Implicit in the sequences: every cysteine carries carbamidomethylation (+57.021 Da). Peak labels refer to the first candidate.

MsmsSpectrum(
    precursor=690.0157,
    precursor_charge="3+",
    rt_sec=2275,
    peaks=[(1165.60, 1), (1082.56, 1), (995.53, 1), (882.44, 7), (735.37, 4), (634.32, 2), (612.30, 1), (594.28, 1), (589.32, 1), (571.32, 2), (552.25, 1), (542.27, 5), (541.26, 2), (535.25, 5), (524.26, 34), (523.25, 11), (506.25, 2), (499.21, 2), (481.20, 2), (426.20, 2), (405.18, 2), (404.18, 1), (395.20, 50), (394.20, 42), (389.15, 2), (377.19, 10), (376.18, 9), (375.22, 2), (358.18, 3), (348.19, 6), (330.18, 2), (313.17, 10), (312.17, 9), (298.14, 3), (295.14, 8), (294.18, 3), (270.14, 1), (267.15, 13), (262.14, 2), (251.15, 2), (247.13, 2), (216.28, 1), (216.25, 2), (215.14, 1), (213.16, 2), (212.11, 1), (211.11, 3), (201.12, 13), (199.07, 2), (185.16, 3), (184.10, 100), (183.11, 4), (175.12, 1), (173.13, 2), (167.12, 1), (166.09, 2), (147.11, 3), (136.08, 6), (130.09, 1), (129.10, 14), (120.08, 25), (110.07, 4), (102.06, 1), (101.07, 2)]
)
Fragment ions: [(147.11, "y(1) +K"), (262.14, "y(2) +D"), (375.22, "y(3) +L"), (535.25, "y(4) +C"), (634.32, "y(5) +V"), (735.37, "y(6) +T"), (882.44, "y(7) +F"), (995.53, "y(8) +I"), (1082.56, "y(9) +S"), (129.10, "y(1)-H2O"), (130.09, "y(1)-NH3"), (199.07, "b(2)-H2O"), (298.14, "b(3)-H2O"), (499.21, "b(5)-H2O"), (612.30, "b(6)-H2O"), (102.06, "a(1)"), (101.07, "imm. Q"), (120.08, "imm. F")]
Putative IDs:
#1 ESVNSIQK[Succinyl]SIFTVCLDK | 0.90
Modified residues: succinylation on K8
Formula: C89H146N22O32S
Theoretical neutral mass: 2067.0194 Da
Share of listed intensity explained: 17%
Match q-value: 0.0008
Protein: Carnitine O-acetyltransferase (Crat, P47934)
Protein positions: 274-290
Organism: Mus musculus
Neutral mass: 2067.025 Da

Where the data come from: The sample is from Mus musculus. Recorded for this sample: strain: C57BL/6; material: brain tissue; treatment: sham (saline injection); time: 3 days after surgery; extract: succinyllysine-enriched peptides. Protease: trypsin. Fragmentation by HCD; spectra measured on Q Exactive HF.